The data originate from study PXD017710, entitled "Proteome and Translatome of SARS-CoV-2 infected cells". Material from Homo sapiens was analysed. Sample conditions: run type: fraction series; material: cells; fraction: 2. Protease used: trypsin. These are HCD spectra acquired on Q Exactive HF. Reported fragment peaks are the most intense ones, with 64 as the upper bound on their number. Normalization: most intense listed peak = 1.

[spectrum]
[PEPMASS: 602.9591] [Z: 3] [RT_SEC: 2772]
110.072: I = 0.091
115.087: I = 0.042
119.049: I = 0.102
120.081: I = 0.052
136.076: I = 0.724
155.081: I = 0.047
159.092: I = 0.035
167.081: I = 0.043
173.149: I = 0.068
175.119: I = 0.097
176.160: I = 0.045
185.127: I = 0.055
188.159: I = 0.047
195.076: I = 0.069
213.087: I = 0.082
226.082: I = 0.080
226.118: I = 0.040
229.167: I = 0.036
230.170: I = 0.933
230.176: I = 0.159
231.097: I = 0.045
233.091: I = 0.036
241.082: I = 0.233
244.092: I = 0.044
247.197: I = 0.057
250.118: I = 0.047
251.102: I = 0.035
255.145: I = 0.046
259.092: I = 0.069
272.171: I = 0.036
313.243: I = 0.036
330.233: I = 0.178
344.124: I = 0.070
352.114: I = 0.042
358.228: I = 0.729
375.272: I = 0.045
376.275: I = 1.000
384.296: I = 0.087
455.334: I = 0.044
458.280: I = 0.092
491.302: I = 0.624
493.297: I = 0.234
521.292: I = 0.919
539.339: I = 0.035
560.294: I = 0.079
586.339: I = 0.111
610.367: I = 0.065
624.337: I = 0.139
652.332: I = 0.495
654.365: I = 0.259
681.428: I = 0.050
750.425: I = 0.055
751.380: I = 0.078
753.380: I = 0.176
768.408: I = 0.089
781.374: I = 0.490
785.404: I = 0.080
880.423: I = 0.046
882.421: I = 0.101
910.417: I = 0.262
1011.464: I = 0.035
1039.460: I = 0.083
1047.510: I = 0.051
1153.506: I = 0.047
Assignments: 136.076 = Y immonium, 226.082 = internal-EN-H2O, 230.170 = cleaved tag, 231.097 = internal-EE-CO, 241.082 = internal-EE-H2O, 244.092 = internal-EN, 259.092 = internal-EE, 330.233 = a1, 358.228 = b1, 376.275 = y1, 491.302 = y2, 493.297 = a2, 521.292 = b2, 624.337 = a3, 652.332 = b3, 654.365 = y3, 751.380 = y4-NH3, 753.380 = a4, 768.408 = y4, 781.374 = b4, 880.423 = y5-NH3, 882.421 = a5, 910.417 = b5, 1011.464 = a6, 1039.460 = b6, 1153.506 = b7
What it could be:
1. (+229.16)-QYMEEENYDK(+229.16) (0.99)
Mods: a TMT 6/10/11-plex tag on the N-terminus and a TMT 6/10/11-plex tag on K10; Mass error: +0.4 ppm; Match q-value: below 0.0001; Measured neutral mass: 1805.855 Da; Order not fixed by the main ion series: none